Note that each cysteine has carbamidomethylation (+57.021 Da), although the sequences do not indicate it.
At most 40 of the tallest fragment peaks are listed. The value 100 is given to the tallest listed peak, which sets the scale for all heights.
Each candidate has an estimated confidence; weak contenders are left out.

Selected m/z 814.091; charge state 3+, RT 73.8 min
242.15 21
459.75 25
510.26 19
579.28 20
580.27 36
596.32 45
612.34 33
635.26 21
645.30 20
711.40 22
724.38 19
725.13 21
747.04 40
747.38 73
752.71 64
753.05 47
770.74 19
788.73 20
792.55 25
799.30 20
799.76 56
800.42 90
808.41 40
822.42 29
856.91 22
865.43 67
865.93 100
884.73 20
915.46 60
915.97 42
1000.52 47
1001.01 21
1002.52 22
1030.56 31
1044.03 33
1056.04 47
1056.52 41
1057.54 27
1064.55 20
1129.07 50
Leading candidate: ALQQK[Carbamyl]VSQAFEHLCLLQEVR
Assignment confidence: toss-up
Precursor neutral mass: 2439.251 Da
Peak labels: 612.34 is b5, 711.40 is b6, 808.41 is prec-17^3+, 856.91 is y14-17^2+, 865.43 is y14^2+, 865.93 is y14^2+ iso1, 1000.52 is y16^2+, 1030.56 is y8, 1056.04 is y17-17^2+, 1064.55 is y17^2+

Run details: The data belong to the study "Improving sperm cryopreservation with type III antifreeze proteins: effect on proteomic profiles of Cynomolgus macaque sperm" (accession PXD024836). Experimental condition: organism: Macaca fascicularis; material: sperm. Digest: trypsin. Acquisition instrument: timsTOF Pro.